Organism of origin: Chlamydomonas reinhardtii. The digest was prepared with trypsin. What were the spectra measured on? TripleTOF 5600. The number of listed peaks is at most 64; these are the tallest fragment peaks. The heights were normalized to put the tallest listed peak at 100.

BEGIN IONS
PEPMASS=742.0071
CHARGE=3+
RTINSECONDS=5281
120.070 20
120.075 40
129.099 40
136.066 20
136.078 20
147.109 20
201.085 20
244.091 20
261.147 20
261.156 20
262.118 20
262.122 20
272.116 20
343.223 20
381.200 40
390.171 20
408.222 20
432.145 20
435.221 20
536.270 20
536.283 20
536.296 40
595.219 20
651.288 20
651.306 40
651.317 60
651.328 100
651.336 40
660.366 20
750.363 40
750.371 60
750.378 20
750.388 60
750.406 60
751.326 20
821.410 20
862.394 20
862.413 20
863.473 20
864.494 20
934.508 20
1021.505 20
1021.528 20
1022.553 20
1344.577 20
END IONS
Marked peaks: 261.16 is y2 +NK; 408.22 is y3 +F; 536.28 is y5 +GA; 651.31 is y6 +D; 750.38 is y7 +V; 863.47 is y8 +L; 934.51 is y9 +A; 1021.53 is y10 +S; 262.12 is b3 +GGF; 136.08 is imm(Y)
Candidate: GGFFESDNDYASALVDGAFNK
Match probability: 90%
Error: +10.7 ppm; Share of listed intensity explained: 17%; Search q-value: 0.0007; Source protein: Chalcone-flavonone isomerase family protein (CHLRE_12g517100v5, A0A2K3D3T8); Order taken from the database: G1-F3, F4-A11, G17-A18, N20-K21